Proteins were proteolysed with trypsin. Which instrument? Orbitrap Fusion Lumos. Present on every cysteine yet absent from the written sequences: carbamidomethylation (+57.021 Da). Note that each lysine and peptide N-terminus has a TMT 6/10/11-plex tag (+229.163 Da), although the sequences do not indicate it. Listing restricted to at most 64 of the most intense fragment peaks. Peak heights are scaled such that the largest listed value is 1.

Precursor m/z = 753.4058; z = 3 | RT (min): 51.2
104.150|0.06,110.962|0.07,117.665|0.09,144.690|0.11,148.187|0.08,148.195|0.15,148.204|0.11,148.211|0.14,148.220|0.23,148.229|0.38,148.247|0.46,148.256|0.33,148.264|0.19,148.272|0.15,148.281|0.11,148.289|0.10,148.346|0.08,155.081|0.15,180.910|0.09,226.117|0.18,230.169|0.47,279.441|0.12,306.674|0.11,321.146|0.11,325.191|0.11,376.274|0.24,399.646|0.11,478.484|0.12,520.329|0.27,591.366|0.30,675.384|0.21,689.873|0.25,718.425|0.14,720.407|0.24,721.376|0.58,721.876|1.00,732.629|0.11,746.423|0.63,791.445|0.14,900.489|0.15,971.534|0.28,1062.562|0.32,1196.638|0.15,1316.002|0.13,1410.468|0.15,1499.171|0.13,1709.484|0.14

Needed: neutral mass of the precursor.
Computed: 2257.196 Da. Method: (m/z − 1.00728) × 3.

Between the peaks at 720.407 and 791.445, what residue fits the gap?
Measured gap 71.038 versus residue mass 71.037: a match to alanine (A).

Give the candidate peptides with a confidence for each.
SSLTGAPGAPGAPSSAEAGSK
P(correct): 99%

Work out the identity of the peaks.
internal GAP (226.117) | whole tag (230.169) | y1 (376.274) | y3 (520.329) | y4 (591.366) | b5 (675.384) | a6 (718.425) | y5 (720.407) | b6 (746.423) | y6 (791.445) | b8 (900.489) | b9 (971.534) | y9 (1062.562) | b12 (1196.638)

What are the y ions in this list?
y1, y3, y4, y5, y6 and y9.

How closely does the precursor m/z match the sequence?
Error in ppm: 0.0 (calculated m/z 753.4058).

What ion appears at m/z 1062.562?
The signal at m/z 1062.562 corresponds to y9, namely the last 9 residues (PSSAEAGSK), charge 1+.

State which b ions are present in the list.
b5, b6, b8, b9 and b12.